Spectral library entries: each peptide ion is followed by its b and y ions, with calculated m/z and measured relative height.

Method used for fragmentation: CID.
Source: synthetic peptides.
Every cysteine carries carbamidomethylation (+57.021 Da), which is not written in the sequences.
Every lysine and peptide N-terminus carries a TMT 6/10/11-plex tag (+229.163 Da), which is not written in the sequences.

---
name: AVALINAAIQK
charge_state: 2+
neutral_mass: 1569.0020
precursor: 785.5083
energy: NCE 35
Mz: [301.207,376.276,400.276,471.313,504.334,584.397,585.874,617.418,688.456,697.481,759.493,811.524,873.536,882.561,953.598,986.620,1066.682,1099.704,1170.741,1194.741,1269.809]
rel_int: [38,58,46,71,46,92,4,38,54,71,46,38,100,50,50,71,42,42,54,25,33]
label: ["b1","y1","b2","b3","y2","b4","y9(2+)","y3","y4","b5","y5","b6","y6","b7","b8","y7","b9","y8","y9","b10","y10"]

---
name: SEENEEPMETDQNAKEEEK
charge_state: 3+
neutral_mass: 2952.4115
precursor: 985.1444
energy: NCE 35
Mz: [317.202,376.276,446.245,505.318,560.834,575.287,596.353,634.361,653.374,689.330,717.404,763.404,774.917,818.373,825.441,889.962,947.416,955.482,1004.009,1044.468,1068.530,1096.015,1120.661,1133.052,1160.536,1175.509,1190.073,1191.698,1225.057,1254.594,1289.579,1304.551,1305.741,1319.115,1405.599,1433.800,1520.626,1548.827,1648.685,1649.875,1762.728,1778.917,1833.765]
rel_int: [2,20,12,11,12,14,9,18,11,11,100,23,10,42,27,15,83,5,72,2,17,8,11,7,23,7,17,9,12,20,26,16,10,7,4,3,36,4,3,5,2,2,2]
label: ["b1","y1","b2","y2","y5(2+)","b3","y6(2+)","y3","y7(2+)","b4","y8(2+)","y4","y9(2+)","b5","y10(2+)","y11(2+)","b6","y12(2+)","y13(2+)","b7","y14(2+)","b15(2+)","y5","y15(2+)","b16(2+)","b8","y16(2+)","y6","b17(2+)","y17(2+)","b18(2+)","b9","y7","y18(2+)","b10","y8","b11","y9","b12","y10","b13","y11","b14"]

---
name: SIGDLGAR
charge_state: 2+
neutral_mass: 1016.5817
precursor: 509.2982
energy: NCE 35
Mz: [175.119,317.202,416.262,430.286,487.308,531.289,588.310,602.335,701.394,715.419,772.440,843.477]
rel_int: [5,4,96,2,3,1,3,100,3,4,7,9]
label: ["y1","b1","y4","b2","b3","y5","y6","b4","y7","b5","b6","b7"]

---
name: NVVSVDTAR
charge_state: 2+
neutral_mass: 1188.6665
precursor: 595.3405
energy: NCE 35
Mz: [175.119,246.156,324.669,344.213,347.204,443.282,462.231,542.350,561.299,629.382,648.331,728.450,747.400,843.477,846.468,944.525,1015.562]
rel_int: [8,2,4,17,73,21,3,23,2,12,12,8,22,100,13,7,8]
label: ["y1","y2","y6(2+)","b1","y3","b2","y4","b3","y5","b4","y6","b5","y7","b6","y8","b7","b8"]